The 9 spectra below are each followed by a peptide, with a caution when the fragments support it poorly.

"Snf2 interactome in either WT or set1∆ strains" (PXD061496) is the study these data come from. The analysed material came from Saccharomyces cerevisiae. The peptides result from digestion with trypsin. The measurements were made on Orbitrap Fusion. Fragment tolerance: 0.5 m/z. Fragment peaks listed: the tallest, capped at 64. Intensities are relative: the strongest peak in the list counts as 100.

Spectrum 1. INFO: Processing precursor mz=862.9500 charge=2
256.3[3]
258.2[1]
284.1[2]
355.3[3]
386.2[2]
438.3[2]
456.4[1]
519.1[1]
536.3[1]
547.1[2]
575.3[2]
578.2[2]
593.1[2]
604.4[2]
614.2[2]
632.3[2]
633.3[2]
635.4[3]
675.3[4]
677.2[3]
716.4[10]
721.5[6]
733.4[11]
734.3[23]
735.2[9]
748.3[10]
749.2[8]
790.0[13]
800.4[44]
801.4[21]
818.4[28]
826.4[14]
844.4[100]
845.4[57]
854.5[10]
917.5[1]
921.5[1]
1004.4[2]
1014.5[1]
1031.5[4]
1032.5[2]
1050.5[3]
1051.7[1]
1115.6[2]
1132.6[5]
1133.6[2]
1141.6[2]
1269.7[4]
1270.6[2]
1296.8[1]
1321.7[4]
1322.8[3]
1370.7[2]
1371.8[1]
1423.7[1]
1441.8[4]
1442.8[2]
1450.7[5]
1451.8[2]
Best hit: [Carbamidomethyl]-LIATHTNLERDEQK
Chance of being right: 0.70
Other contenders: something else (prob. 0.30)
Annotated peaks:
- a2, 256.3
- b3, 355.3
- y3-H2O, 386.2
- b4-H2O, 438.3
- b4, 456.4
- y10²⁺, 635.4
- y5, 675.3
- y12²⁺, 721.5
- b13²⁺, 790.0
- b8, 921.5
- y8, 1031.5
- y8 13C, 1032.5
- b9, 1050.5
- b9 13C, 1051.7
- y9, 1132.6
- y9 13C, 1133.6
- y10, 1269.7
- y10 13C, 1270.6
- b11, 1321.7
- b11 13C, 1322.8
- y11, 1370.7
- y11 13C, 1371.8
- y12-H2O, 1423.7
- y12, 1441.8
- y12 13C, 1442.8
- b12, 1450.7
- b12 13C, 1451.8

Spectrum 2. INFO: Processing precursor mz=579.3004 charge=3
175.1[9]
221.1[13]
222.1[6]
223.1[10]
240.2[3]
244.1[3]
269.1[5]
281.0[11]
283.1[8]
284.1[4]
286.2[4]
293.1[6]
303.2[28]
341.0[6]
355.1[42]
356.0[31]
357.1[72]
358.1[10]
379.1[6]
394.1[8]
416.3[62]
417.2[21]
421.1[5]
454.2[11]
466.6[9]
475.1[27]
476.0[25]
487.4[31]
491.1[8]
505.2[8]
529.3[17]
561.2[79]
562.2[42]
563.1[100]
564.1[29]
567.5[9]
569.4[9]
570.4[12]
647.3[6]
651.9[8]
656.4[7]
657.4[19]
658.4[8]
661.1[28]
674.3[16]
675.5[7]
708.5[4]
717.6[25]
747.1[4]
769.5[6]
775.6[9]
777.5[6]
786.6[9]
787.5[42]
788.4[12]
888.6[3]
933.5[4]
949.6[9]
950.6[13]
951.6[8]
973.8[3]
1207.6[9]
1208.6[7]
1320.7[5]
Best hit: [Carbamidomethyl]-ADTDTLLYEQIIQR
Chance of being right: 0.50
Other contenders: AD[Carbamidomethyl]TDTLLYEQIIQR (prob. 0.15); ADTD[Carbamidomethyl]TLLYEQIIQR (prob. 0.10); something else (prob. 0.25)
Annotated peaks for the leading candidate:
- y1, 175.1
- b2, 244.1
- y2-NH3, 286.2
- y2, 303.2
- y3, 416.3
- y3 13C, 417.2
- y4, 529.3
- b5, 561.2
- b11-H2O²⁺, 651.9
- b6-H2O, 656.4
- y5, 657.4
- y5 13C, 658.4
- b11²⁺, 661.1
- b6, 674.3
- b6 13C, 675.5
- b12-H2O²⁺, 708.5
- b12²⁺, 717.6
- y12²⁺, 747.1
- y6, 786.6
- b7, 787.5
- b7 13C, 788.4
- y7, 949.6
- b8, 950.6
- b8 13C, 951.6
- b10, 1207.6
- b10 13C, 1208.6
- b11, 1320.7

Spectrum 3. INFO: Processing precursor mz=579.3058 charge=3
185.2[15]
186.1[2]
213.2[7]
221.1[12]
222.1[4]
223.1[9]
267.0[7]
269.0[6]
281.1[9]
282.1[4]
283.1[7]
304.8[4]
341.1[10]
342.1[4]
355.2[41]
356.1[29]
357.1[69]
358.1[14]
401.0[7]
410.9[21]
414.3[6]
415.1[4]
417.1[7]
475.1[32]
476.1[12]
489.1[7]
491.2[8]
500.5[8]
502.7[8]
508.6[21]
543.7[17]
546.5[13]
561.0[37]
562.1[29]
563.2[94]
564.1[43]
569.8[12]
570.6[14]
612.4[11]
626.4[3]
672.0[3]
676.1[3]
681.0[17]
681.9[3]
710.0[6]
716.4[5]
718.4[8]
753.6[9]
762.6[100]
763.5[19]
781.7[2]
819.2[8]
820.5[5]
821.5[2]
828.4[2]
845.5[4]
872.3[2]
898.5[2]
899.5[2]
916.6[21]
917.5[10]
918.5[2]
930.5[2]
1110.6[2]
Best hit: VIYHLH[Carbamidomethyl]PTFANPNR
Chance of being right: 0.85
Other contenders: something else (prob. 0.15)
Modified residues: carbamidomethylation on H6
Error: +0.1 ppm
Bond coverage: 10 of 13
Annotated peaks:
- a2, 185.2
- b2, 213.2
- y4, 500.5
- y12³⁺, 508.6
- y13³⁺, 546.5
- y10²⁺, 612.4
- b5, 626.4
- y11-H2O²⁺, 672.0
- b11²⁺, 676.1
- y11²⁺, 681.0
- y6, 718.4
- y12²⁺, 762.6
- b13²⁺, 781.7
- b6, 820.5
- b6 13C, 821.5
- y8-H2O, 898.5
- y8, 916.6
- y9, 1110.6

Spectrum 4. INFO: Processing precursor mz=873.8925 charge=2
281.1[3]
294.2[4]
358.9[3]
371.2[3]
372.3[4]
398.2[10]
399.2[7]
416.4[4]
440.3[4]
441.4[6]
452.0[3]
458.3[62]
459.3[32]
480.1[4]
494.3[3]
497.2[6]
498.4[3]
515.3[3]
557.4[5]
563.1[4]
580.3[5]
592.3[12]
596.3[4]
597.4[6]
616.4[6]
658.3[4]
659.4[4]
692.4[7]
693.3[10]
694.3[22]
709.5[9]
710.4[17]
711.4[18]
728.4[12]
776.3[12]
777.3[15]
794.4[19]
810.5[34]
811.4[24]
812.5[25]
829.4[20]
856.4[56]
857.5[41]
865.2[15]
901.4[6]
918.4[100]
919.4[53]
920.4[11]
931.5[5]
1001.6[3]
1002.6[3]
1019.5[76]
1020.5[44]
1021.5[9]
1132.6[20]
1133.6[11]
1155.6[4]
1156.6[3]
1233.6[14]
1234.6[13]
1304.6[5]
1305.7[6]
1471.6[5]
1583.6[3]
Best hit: VN[Deamidated]NNATLTPNDSNDEK
Chance of being right: 0.65
Other contenders: VNN[Deamidated]NATLTPNDSNDEK (prob. 0.35)
Annotated peaks for the leading candidate:
- b5-NH3, 497.2
- b5-NH3 13C, 498.4
- y5, 592.3
- b6-H2O, 597.4
- b7-H2O, 710.4
- b7-NH3, 711.4
- b7, 728.4
- b8-NH3, 812.5
- b8, 829.4
- p-H2O²⁺, 865.2
- y8-NH3, 901.4
- y8, 918.4
- y8 13C, 919.4
- y9-H2O, 1001.6
- y9, 1019.5
- y9 13C, 1020.5
- y10, 1132.6
- y10 13C, 1133.6
- b11, 1155.6
- b11 13C, 1156.6
- y11, 1233.6
- y11 13C, 1234.6
- y12, 1304.6
- b14, 1471.6
- b15-NH3, 1583.6

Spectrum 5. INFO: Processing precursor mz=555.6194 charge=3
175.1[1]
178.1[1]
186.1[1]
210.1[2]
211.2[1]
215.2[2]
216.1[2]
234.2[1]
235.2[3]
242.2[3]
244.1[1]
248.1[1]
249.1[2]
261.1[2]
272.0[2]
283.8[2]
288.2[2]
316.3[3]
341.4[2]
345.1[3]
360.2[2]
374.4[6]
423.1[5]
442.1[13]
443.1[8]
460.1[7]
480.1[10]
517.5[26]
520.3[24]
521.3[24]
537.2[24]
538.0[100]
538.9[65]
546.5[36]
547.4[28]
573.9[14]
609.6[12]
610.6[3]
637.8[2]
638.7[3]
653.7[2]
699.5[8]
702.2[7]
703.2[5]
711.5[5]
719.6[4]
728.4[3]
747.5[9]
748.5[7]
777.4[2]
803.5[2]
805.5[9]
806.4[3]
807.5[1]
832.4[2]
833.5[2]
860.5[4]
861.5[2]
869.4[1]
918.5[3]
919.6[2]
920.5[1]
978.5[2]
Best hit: DFK[Carbamidomethyl]PPYIYSHVNK
Chance of being right: 0.25
Other contenders: D[Carbamidomethyl]FKPPYIYSHVNK (prob. 0.10); something else (prob. 0.65)
Annotated peaks for the leading candidate:
- a2, 235.2
- y2, 261.1
- y3, 360.2
- y12³⁺ or a4, 517.5
- y10²⁺, 609.6
- y11²⁺, 702.2
- y6, 747.5
- b6, 805.5
- b6 13C, 806.4
- y7, 860.5
- y7 13C, 861.5
- b7, 918.5
- b7 13C, 919.6

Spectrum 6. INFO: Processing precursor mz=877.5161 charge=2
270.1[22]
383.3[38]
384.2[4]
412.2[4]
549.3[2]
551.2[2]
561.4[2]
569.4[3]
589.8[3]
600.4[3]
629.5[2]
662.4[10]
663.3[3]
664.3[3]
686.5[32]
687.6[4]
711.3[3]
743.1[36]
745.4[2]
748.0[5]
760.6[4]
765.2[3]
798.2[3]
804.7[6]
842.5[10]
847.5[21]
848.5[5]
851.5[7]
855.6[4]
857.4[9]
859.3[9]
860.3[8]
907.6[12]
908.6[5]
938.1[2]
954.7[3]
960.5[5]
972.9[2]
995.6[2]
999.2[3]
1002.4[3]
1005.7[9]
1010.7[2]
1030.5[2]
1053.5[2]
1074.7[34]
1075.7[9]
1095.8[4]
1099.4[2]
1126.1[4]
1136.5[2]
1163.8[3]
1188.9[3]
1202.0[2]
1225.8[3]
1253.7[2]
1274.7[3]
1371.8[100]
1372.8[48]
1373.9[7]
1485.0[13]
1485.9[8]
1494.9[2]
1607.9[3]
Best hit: [Carbamidomethyl]-VLLPSINISC[Carbamidomethyl]VQLIK
Chance of being right: 0.70
Other contenders: something else (prob. 0.30)
Annotated peaks:
- b2, 270.1
- b3, 383.3
- b3 13C, 384.2
- b5-H2O, 549.3
- y5, 600.4
- b6-H2O, 662.4
- b6-H2O 13C, 663.3
- y12²⁺, 686.5
- y13²⁺, 743.1
- y6, 760.6
- y7, 847.5
- y7 13C, 848.5
- b8, 907.6
- b8 13C, 908.6
- y8, 960.5
- y9, 1074.7
- y9 13C, 1075.7
- a11, 1225.8
- b11, 1253.7
- y11, 1274.7
- y12, 1371.8
- y12 13C, 1372.8
- y13, 1485.0
- y13 13C, 1485.9
- b13, 1494.9
- b14, 1607.9

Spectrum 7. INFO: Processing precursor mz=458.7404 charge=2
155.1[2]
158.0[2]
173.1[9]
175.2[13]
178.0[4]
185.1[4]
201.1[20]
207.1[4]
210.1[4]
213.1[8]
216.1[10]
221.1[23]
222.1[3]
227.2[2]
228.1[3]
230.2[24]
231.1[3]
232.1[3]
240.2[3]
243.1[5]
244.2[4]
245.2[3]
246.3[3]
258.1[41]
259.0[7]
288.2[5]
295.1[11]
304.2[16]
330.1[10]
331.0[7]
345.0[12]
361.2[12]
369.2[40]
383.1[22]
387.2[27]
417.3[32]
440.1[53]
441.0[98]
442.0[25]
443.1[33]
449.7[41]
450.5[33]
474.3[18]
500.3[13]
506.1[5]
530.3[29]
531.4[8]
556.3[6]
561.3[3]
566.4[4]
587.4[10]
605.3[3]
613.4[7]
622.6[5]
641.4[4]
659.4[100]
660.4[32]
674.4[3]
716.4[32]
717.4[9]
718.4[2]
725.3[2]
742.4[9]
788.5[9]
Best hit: [Carbamidomethyl]-AEEILER
Chance of being right: 0.50
Other contenders: AE[Carbamidomethyl]EILER (prob. 0.35); something else (prob. 0.15)
Annotated peaks for the leading candidate:
- y1, 175.2
- a2, 230.2
- b2-H2O, 240.2
- b2, 258.1
- y2, 304.2
- b3-H2O, 369.2
- b3, 387.2
- y3, 417.3
- p-H2O²⁺, 449.7
- b4, 500.3
- y4, 530.3
- y4 13C, 531.4
- b5, 613.4
- y5-H2O, 641.4
- y5, 659.4
- y5 13C, 660.4
- b6, 742.4
- y6, 788.5

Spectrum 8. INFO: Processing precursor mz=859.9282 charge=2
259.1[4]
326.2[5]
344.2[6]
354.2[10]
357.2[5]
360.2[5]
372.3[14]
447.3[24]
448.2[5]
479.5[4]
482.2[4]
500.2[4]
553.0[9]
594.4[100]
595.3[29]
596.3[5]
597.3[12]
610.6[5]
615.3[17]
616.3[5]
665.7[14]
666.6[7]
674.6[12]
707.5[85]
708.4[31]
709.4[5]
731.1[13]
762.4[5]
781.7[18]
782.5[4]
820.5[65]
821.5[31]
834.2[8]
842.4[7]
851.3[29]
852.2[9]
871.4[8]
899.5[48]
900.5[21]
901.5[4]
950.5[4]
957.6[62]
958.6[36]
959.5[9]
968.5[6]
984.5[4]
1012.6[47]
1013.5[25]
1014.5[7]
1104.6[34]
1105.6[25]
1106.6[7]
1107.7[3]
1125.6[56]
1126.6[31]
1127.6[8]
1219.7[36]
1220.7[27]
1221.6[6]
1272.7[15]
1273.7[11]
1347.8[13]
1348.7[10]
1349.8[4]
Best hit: [Formyl]-ETLQDFHLIFSNAR
Chance of being right: 0.90
Other contenders: -
Modified residues: formylation on the N-terminus
Error: -0.3 ppm
Bond coverage: 11 of 13
Annotated peaks:
- b2, 259.1
- a3, 344.2
- b3-H2O, 354.2
- y3, 360.2
- b3, 372.3
- y4, 447.3
- y4 13C, 448.2
- y8²⁺, 479.5
- b4-H2O, 482.2
- b4, 500.2
- y9²⁺, 553.0
- y5, 594.4
- y5 13C, 595.3
- b5-H2O, 597.3
- y10²⁺, 610.6
- b5, 615.3
- b5 13C, 616.3
- y11²⁺, 674.6
- y6, 707.5
- y6 13C, 708.4
- y12²⁺, 731.1
- b6, 762.4
- y13²⁺, 781.7
- y7, 820.5
- y7 13C, 821.5
- p-H2O²⁺, 851.3
- a7, 871.4
- b7, 899.5
- b7 13C, 900.5
- y8, 957.6
- y8 13C, 958.6
- a8, 984.5
- b8, 1012.6
- b8 13C, 1013.5
- y9, 1104.6
- y9 13C, 1105.6
- b9, 1125.6
- b9 13C, 1126.6
- y10, 1219.7
- y10 13C, 1220.7
- b10, 1272.7
- b10 13C, 1273.7
- y11, 1347.8
- y11 13C, 1348.7

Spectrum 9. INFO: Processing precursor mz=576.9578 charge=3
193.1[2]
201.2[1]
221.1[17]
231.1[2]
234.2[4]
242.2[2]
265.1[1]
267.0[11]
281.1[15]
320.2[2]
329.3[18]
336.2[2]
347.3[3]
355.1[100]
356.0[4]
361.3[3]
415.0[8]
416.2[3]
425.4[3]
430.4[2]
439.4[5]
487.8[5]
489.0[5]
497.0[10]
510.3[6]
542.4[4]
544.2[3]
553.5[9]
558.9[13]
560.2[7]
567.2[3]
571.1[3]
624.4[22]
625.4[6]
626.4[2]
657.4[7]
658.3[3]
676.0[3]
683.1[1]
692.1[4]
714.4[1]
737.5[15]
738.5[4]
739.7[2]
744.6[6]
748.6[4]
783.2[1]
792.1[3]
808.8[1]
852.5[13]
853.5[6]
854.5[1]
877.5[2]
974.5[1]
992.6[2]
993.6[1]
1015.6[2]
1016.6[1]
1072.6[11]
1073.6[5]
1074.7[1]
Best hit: LKHYN[Deamidated]GYDINYISK
Chance of being right: 0.98
Other contenders: -
Modified residues: deamidation on N5
Error: -0.2 ppm
Bond coverage: 12 of 13
Annotated peaks:
- y2, 234.2
- b2, 242.2
- b5²⁺ or y3-H2O, 329.3
- y3, 347.3
- b3-H2O, 361.3
- b7-H2O²⁺, 430.4
- b7²⁺, 439.4
- b8-H2O²⁺, 487.8
- b8²⁺ or y12³⁺, 497.0
- y4, 510.3
- b4, 542.4
- b9²⁺, 553.5
- y5, 624.4
- y5 13C, 625.4
- b5, 657.4
- b5 13C, 658.3
- y11²⁺, 676.0
- b6, 714.4
- y6, 737.5
- y6 13C, 738.5
- y12²⁺, 744.6
- b12²⁺, 748.6
- b13²⁺, 792.1
- y7, 852.5
- y7 13C, 853.5
- b7, 877.5
- y8, 1015.6
- y8 13C, 1016.6
- y9, 1072.6
- y9 13C, 1073.6